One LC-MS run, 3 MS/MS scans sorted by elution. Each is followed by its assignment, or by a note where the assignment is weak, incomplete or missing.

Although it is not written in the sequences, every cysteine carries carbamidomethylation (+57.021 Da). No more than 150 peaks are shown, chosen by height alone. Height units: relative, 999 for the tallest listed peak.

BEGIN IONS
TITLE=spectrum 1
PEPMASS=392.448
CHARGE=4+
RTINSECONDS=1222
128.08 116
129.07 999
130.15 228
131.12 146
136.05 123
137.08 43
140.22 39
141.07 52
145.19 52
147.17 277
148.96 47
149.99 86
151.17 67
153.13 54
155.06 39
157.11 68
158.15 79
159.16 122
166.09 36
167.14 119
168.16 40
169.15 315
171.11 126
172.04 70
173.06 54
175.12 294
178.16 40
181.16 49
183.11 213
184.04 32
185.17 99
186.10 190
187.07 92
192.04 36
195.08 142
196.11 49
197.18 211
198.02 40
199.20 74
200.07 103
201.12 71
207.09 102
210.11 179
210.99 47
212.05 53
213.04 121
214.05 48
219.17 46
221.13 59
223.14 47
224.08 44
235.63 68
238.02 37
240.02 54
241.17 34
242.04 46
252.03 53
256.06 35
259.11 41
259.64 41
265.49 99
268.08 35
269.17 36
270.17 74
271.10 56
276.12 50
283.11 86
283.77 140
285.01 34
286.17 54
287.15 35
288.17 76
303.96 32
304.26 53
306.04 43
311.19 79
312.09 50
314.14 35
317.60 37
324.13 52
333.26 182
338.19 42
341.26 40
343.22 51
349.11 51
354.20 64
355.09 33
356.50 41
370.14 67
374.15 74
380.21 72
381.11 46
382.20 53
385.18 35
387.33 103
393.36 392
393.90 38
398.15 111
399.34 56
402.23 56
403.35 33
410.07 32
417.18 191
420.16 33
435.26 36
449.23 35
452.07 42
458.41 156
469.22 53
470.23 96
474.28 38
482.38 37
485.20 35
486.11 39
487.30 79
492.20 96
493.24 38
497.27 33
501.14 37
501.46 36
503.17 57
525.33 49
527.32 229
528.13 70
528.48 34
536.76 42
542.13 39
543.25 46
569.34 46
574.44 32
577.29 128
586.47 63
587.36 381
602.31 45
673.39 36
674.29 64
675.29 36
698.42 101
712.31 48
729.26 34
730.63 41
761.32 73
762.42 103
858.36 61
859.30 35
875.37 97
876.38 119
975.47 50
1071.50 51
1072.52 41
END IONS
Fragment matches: no ion series assigned
Top candidate: unassigned
Measured neutral mass: 1565.763 Da

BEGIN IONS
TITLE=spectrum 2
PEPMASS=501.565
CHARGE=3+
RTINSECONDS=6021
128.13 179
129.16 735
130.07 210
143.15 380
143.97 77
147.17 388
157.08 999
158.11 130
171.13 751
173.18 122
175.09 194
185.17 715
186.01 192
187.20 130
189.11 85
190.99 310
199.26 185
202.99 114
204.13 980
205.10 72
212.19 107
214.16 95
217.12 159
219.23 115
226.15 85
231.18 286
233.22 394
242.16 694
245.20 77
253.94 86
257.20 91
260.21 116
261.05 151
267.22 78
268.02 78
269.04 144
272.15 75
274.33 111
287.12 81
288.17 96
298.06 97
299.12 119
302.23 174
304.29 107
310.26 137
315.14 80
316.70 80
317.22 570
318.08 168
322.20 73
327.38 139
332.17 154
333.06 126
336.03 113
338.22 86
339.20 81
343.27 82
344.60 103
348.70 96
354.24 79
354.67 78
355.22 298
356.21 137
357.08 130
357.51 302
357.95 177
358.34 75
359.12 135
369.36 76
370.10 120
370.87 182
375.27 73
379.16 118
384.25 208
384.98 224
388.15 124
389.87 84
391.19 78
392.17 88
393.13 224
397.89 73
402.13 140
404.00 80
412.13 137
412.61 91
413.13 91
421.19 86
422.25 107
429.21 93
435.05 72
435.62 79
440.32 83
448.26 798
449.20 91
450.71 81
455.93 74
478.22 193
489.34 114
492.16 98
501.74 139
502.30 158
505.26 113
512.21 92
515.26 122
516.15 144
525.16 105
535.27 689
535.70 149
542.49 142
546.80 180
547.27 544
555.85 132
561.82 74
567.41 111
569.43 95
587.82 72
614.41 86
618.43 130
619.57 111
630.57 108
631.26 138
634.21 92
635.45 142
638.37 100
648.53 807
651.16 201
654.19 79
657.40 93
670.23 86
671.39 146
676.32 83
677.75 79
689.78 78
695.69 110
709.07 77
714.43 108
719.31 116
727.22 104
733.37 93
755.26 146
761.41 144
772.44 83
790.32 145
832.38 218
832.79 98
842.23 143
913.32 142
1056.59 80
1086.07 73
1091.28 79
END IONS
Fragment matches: no ion series assigned
Top candidate: not identified
Measured neutral mass: 1501.673 Da

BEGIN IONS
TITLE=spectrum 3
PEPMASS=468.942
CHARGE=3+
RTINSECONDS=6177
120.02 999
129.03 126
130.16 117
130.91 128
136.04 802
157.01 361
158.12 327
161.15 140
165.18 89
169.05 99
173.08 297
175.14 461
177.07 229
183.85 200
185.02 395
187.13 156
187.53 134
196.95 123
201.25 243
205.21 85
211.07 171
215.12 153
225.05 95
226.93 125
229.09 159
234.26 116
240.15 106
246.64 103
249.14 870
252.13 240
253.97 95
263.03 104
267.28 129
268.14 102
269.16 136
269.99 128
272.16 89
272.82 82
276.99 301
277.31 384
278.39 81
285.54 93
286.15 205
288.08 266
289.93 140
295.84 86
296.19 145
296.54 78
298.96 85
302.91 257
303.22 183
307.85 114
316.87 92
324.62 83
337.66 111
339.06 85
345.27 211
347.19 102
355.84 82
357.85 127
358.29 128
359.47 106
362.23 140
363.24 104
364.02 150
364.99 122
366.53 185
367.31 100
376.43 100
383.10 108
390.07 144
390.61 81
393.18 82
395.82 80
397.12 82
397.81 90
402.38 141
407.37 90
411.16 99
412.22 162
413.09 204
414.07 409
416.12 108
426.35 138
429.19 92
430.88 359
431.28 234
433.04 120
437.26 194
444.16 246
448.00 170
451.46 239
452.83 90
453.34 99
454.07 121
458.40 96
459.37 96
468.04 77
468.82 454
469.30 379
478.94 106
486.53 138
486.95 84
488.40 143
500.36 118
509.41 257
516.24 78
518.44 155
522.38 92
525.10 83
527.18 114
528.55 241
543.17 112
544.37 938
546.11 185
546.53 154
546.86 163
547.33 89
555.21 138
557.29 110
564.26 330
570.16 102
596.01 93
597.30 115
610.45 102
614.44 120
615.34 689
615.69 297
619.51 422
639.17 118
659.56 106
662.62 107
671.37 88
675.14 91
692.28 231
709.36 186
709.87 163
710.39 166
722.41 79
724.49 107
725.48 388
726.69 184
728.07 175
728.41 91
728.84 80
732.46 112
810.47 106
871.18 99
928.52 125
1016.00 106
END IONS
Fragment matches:
| m/z | ion |
|---|---|
| 136.04 | Imm-Y |
| 157.01 | y1-H2O |
| 175.14 | y1 |
| 249.14 | a2 |
| 277.31 | b2 |
| 303.22 | y2 |
| 362.23 | a3 |
| 390.07 | b3 |
| 395.82 | b7(2+) |
| 431.28 | y3 or b8(2+) |
| 544.37 | y4 |
| 564.26 | b5 |
| 615.34 | y5 |
| 728.41 | y6 |
| 928.52 | y8 |
Top candidate: LYISSILALQQR (very high)
PTMs: none
Formula: C64H109N17O18
Cleavages seen: 9 of 11
Measured neutral mass: 1403.804 Da
Stretches of unproven order: L1-Y2, L9-Q10

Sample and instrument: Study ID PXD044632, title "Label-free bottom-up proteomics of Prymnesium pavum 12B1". The material is from Prymnesium parvum. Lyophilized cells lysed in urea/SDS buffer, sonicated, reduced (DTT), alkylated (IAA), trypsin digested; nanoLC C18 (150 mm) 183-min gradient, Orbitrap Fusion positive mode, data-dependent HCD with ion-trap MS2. Experimental condition: strain: 12B1; material: lyophilized cell pellet; extract: tryptic peptides (urea/SDS lysate). Digestion: trypsin. Which instrument and fragmentation? Orbitrap Fusion and HCD. Fragment masses are of low resolution, good to about 0.5 m/z.